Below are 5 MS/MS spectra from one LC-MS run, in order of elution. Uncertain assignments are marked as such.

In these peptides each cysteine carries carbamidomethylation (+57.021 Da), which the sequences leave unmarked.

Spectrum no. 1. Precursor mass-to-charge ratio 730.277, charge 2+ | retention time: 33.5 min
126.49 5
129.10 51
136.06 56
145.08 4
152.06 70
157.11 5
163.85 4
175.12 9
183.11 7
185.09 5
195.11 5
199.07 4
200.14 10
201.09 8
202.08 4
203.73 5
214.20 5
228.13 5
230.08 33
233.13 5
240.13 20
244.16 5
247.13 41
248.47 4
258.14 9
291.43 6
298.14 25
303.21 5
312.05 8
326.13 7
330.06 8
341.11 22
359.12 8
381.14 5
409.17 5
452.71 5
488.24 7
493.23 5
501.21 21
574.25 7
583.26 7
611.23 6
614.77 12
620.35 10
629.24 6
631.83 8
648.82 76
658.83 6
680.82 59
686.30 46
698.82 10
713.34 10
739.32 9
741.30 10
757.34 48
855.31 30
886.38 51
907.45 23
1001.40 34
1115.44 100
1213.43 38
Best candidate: KETES[+79.9663]EAEDNLD
Confidence: fairly high, 95%
Molecular formula: C54H87N14O31P; Calculated mass: 1458.5399 Da; Intensity explained: 49%; Bonds covered: 4 of 11; From protein: Serine/arginine repetitive matrix protein 1 (SRRM1, Q8IYB3); Protein positions: 870-881; Organism: Homo sapiens
Assigned peaks:
1115.44 → b10-H3PO4
886.38 → b8-H3PO4
757.34 → b7-H3PO4
686.30 → b6-H3PO4
247.13 → y2
1213.43 → b10
1001.40 → b9-H3PO4
230.08 → DN internal
855.31 → b7
341.11 → EDN-H2O internal
501.21 → b9-H3PO4^2
240.13 → b2-H2O
614.77 → b11-H3PO4^2
200.14 → NL-CO internal
258.14 → b2
201.09 → EA internal
359.12 → EDN internal
488.24 → b4
228.13 → NL internal
202.08 → DN-CO internal

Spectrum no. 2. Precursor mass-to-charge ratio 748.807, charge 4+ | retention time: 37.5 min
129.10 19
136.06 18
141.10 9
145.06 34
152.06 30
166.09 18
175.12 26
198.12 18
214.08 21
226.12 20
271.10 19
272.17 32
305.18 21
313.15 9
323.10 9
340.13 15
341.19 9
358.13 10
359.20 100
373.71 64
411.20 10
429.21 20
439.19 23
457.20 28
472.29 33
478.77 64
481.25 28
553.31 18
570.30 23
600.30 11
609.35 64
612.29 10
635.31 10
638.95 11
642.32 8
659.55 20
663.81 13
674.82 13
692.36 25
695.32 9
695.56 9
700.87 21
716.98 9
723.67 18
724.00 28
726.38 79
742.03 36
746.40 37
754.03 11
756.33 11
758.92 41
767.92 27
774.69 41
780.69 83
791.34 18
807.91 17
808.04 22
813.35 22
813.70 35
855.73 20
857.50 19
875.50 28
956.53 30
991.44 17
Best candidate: no confident match

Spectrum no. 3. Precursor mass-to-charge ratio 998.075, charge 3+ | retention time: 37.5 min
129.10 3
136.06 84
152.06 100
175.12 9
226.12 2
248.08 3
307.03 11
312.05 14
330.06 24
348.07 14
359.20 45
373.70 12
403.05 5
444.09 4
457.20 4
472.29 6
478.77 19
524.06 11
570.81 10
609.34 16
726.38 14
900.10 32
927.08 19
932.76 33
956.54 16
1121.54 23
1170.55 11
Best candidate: SGS[+79.9663]GSVGNGSSRYS[+79.9663]PSQNS[+79.9663]PIHHIPSR
Confidence: very low, 15%
Not ruled out: SGSGS[+79.9663]VGNGSSRYS[+79.9663]PSQNS[+79.9663]PIHHIPSR [very low, 15%]; S[+79.9663]GSGSVGNGSSRYS[+79.9663]PSQNS[+79.9663]PIHHIPSR [very low, 10%]; SGSGSVGNGS[+79.9663]SRYS[+79.9663]PSQNS[+79.9663]PIHHIPSR [very low, 5%]
These differ only in where the modification sits.
Assigned peaks (best match):
359.20 → y3
478.77 → y8^2
609.34 → y5
956.54 → y8
726.38 → y13-H3PO4^2
373.70 → y6^2
175.12 → y1
472.29 → y4
457.20 → b6-H3PO4

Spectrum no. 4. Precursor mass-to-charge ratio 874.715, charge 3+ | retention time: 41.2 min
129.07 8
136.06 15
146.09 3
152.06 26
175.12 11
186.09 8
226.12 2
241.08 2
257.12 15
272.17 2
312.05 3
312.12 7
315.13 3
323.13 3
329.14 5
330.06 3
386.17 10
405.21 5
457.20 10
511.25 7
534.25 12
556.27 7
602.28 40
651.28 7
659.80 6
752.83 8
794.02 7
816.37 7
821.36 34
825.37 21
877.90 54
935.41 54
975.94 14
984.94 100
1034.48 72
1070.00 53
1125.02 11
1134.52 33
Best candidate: AGQEAVVDLHADDSRIS[+79.9663]EDETER
Confidence: fairly high, 90%
Not ruled out: AGQEAVVDLHADDS[+79.9663]RISEDETER [very low, 10%]
These differ only in where the modification sits.
Molecular formula: C102H165N32O47P; Calculated mass: 2621.1242 Da; Intensity explained: 81%; Bonds covered: 9 of 22; From protein: Apoptotic chromatin condensation inducer in the nucleus (ACIN1, Q9UKV3); Protein positions: 882-904; Organism: Homo sapiens
Assigned peaks (best match):
984.94 → y17-H3PO4^2
1034.48 → y18-H3PO4^2
877.90 → y15-H3PO4^2
935.41 → y16-H3PO4^2
1070.00 → y19-H3PO4^2
602.28 → y10-H3PO4^2
821.36 → y14-H3PO4^2
1134.52 → y20-H3PO4^2
257.12 → b3
534.25 → y4
175.12 → y1
386.17 → b4
457.20 → b5
186.09 → GQ internal
129.07 → b2
752.83 → y13-H3PO4^2
651.28 → y10^2
556.27 → b6
659.80 → y11-H3PO4^2
405.21 → y3
329.14 → QEA internal
315.13 → GQE internal

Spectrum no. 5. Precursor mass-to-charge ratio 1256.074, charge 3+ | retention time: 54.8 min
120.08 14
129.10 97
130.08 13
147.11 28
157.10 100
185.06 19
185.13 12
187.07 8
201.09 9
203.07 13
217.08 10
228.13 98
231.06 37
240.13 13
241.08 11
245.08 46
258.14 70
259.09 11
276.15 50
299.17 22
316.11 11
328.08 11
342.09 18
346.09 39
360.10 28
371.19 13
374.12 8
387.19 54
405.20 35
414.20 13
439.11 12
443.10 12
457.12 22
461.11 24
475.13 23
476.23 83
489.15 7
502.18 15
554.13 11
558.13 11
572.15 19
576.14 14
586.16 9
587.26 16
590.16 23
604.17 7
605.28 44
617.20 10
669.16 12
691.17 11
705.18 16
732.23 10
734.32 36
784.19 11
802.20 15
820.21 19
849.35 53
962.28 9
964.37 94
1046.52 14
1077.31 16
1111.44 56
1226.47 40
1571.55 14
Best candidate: [+43.0058]-LAADEDDDDDDEEDDDEDDDDDDFDDEEAEEK
Confidence: low, 40%
Assigned peaks:
157.10 → b1
228.13 → b2
129.10 → a1
964.37 → y8
476.23 → y4
1111.44 → y9
387.19 → y3-H2O
849.35 → y7
276.15 → y2
245.08 → DE internal
605.28 → y5
1226.47 → y10
346.09 → DDD internal
231.06 → DD internal
734.32 → y6
405.20 → y3
360.10 → DED internal
147.11 → y1
461.11 → DDDD internal
475.13 → DEDD internal
299.17 → b3
342.09 → DED-H2O internal
587.26 → y5-H2O
120.08 → F immonium
1571.55 → y13
414.20 → b4
203.07 → DD-CO internal
316.11 → ADE internal
241.08 → EE-H2O internal
259.09 → EE internal
217.08 → DE-CO internal
201.09 → EA internal
187.07 → AD internal
374.12 → DEE internal
489.15 → DDEE internal

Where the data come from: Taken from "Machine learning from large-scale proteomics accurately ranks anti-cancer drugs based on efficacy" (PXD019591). The sample under study is from Homo sapiens. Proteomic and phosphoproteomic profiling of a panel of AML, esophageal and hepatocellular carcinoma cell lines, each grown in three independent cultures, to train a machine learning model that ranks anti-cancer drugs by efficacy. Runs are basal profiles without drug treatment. The enzyme used for digestion was trypsin. Source instrument: Q Exactive Plus.